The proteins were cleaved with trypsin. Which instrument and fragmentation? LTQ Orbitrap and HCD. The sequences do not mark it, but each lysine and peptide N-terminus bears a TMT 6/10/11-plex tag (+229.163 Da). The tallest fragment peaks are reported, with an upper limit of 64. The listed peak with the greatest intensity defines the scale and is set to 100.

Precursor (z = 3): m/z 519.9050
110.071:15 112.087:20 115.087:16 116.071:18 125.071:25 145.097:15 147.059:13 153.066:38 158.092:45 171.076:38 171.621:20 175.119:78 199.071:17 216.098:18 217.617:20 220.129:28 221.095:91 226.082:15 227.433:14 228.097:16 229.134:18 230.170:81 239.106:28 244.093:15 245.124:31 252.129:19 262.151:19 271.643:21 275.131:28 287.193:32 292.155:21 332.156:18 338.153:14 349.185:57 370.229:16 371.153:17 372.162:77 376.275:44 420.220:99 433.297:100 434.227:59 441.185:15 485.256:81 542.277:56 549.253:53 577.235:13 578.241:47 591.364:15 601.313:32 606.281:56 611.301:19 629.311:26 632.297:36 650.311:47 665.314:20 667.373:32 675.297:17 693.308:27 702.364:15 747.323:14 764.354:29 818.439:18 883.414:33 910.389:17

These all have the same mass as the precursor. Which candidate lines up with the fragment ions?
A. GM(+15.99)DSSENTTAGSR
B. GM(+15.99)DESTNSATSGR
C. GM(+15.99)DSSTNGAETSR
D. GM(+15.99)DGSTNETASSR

Select D (GM(+15.99)DGSTNETASSR). In terms of matched b and y ions, the counts are 5 for A, 5 for B, 5 for C and 11 for D.

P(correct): 99%
Ion assignments:
y4	420.22
intact tag	230.17
b3-CH4SO	485.26
y1	175.12
b2	434.23
y3	349.19
b4	606.28
b4-CH4SO	542.28
b3	549.25
y6	650.31
y1-NH3	158.09
y6-H2O	632.30
b1	287.19
y2-NH3	245.12
y7	764.35
b5	693.31
b5-CH4SO	629.31
imm(R-NH3)	112.09
a5	665.31
y2	262.15
y3-NH3	332.16
b5-H2O	675.30
b2-CH4SO	370.23
y7-NH3	747.32